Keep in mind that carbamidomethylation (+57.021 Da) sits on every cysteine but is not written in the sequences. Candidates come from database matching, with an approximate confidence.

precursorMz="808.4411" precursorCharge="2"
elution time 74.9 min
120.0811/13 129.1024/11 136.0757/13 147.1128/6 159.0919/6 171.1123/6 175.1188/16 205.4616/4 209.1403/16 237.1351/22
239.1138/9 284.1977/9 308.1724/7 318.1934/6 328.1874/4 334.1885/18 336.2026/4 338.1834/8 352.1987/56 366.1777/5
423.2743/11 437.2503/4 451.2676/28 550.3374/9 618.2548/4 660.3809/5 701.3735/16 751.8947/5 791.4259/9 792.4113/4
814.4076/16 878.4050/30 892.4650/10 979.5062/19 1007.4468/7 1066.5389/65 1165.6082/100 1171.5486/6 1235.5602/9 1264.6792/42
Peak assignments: {"171.1123": "internal-GL", "175.1188": "y1", "209.1403": "internal-HV-CO", "237.1351": "internal-HV", "239.1138": "internal-TH", "284.1977": "internal-GLL", "334.1885": "b3-H2O", "336.2026": "internal-HVV", "338.1834": "internal-THV", "352.1987": "b3", "423.2743": "a4", "437.2503": "internal-THVV", "451.2676": "b4", "550.3374": "b5", "660.3809": "y6", "701.3735": "y13^2+", "751.8947": "y14^2+", "791.4259": "y7", "892.4650": "y8", "979.5062": "y9", "1066.5389": "y10", "1165.6082": "y11", "1264.6792": "y12"}
Peptide candidates:
1. ITHVVSSTMMAGLLR	0.99
PTMs: none; Molecular formula: C69H122N20O20S2; Calculated mass: 1614.8586 Da; Error: +5.6 ppm; Matched intensity: 76%; Cleavages seen: 10 of 14; Protein: SHC SH2 domain-binding protein 1 (SHCBP1, Q8NEM2); Position in protein: 331-345; Organism: Homo sapiens; Neutral mass: 1614.868 Da; Stretches of unproven order: M10-L14

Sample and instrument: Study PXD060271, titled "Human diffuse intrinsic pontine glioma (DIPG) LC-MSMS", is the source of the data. Organism: Homo sapiens. Sample details: material: cells; extract: anti-Flag immunoprecipitation. The sample was digested using trypsin. Acquisition: HCD on Q Exactive HF.